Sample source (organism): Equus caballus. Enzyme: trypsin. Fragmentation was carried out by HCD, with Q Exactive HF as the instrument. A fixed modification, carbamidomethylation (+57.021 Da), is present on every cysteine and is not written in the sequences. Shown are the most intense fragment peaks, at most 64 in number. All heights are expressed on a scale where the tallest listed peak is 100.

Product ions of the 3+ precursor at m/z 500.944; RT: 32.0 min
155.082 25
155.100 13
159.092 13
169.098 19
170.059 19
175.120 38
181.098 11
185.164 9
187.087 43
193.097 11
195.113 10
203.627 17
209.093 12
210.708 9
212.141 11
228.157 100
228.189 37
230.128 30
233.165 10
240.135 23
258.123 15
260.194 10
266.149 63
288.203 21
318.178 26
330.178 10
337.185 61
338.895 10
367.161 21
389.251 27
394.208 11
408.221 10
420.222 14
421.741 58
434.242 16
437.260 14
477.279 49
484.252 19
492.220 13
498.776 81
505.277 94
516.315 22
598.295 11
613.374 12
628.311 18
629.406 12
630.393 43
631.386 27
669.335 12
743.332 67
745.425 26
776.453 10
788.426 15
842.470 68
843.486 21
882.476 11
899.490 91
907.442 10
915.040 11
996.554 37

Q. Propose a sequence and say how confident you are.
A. PAAPPAPGPDQLTLR
Reliability: secure, 99%

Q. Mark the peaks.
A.
155.082 PG internal
169.098 b2
175.120 y1
195.113 PP internal
212.141 a3
240.135 b3
266.149 APP internal
288.203 y2
337.185 b4
367.161 PGPD internal
389.251 y3
420.222 PPAPG internal
421.741 y7^2+
434.242 b5
477.279 a6
498.776 y9^2+
505.277 b6
613.374 y5-NH3
630.393 y5
745.425 y6
842.470 y7
882.476 y8-NH3
899.490 y8
996.554 y9